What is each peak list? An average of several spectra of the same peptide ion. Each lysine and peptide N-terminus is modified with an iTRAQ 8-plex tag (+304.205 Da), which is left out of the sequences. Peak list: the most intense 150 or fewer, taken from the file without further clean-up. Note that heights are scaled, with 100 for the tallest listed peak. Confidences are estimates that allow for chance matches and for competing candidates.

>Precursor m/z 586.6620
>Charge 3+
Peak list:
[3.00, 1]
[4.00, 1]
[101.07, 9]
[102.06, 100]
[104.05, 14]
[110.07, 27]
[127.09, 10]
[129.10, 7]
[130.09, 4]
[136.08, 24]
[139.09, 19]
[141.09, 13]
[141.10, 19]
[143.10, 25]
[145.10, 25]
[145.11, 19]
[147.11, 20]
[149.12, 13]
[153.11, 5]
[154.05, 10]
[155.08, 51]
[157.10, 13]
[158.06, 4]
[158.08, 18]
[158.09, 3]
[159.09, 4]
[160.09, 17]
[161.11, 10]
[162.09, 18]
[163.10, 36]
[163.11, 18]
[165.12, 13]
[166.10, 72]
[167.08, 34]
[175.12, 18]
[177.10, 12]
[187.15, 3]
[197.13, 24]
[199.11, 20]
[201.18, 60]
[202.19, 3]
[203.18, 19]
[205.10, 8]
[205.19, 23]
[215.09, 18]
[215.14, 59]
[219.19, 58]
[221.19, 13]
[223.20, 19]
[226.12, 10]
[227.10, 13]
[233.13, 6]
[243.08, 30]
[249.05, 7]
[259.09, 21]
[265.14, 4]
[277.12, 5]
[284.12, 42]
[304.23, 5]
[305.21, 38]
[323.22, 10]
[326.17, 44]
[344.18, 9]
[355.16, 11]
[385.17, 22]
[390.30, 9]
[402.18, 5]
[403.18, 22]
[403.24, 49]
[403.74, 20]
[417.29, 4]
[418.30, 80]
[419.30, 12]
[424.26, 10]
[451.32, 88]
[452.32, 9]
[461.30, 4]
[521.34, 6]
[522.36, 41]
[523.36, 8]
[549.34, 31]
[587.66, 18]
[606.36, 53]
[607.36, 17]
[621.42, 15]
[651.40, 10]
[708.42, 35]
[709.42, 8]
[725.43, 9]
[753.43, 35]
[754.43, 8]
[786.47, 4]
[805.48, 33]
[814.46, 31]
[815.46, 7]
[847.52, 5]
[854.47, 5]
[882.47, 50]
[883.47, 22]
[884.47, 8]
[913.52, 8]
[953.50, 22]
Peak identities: 451.32 y(1); 522.36 y(2); 651.40 y(3); 708.42 y(4); 805.48 y(5); 403.24 y(5)++; 418.30 b(1); 549.34 b(2); 606.36 b(3); 753.43 b(4); 882.47 b(5); 953.50 b(6); 390.30 a(1); 521.34 a(2); 725.43 a(4); 854.47 a(5); 226.12 int(APG); 284.12 int(PGE); 355.16 int(EAPG); 102.06 imm(E); 104.05 imm(M); 305.21 whole tag; 403.74 y(5)++ isotope; 419.30 b(1) isotope; 452.32 y(1) isotope; 523.36 y(2) isotope; 607.36 b(3) isotope; 709.42 y(4) isotope; 754.43 b(4) isotope; 883.47 b(5) isotope; 884.47 b(5) 2nd isotope
Potential peptides: {"LMGFEAPGEAK": "99%"}
Chemical formula: C65[13C]14H128N18[15N]2O22S; Explained intensity: 42%; Bond coverage: 10 of 10; Taxon: Escherichia coli; Stretches of unproven order: none

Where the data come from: Species sampled: Escherichia coli. Fragmentation = HCD.